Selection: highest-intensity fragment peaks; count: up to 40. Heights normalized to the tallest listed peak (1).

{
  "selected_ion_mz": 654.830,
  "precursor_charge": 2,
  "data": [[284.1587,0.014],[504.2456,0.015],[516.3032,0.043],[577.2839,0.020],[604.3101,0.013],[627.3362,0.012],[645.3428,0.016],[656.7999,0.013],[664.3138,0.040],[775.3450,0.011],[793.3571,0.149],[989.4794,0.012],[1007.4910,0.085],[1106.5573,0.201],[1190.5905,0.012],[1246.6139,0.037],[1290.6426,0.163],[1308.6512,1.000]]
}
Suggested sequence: TTVK(hib)ESATEEK
How sure: fairly high
Alternatives: none
Elemental formula: C54H93N13O24
Matched intensity: 89%
Bonds covered: 6 of 10
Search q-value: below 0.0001
Protein match: Dynactin subunit 2 (Dctn2, Q99KJ8)
Matched peaks: 284.1587: b3-H2O, 504.2456: y8(2+), 516.3032: b4, 577.2839: y5, 604.3101: y10(2+), 627.3362: b5-H2O, 645.3428: b5, 664.3138: y6, 775.3450: y7-H2O, 793.3571: y7, 989.4794: y8-H2O, 1007.4910: y8, 1106.5573: y9, 1190.5905: y10-NH3, 1308.6512: precursor

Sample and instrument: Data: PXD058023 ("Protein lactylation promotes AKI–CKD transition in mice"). Species of origin: Mus musculus. The study asks whether protein lactylation drives the transition from acute kidney injury to chronic kidney disease in mice. Severe and moderate ischemic AKI models (35 or 25 min bilateral renal ischemia) were compared, and the lactylome of kidney tissue was profiled over time after injury. The sample was digested using trypsin. Instrument for these spectra: timsTOF Pro. Fragments with a clear isotope pattern were recalculated as singly charged ions.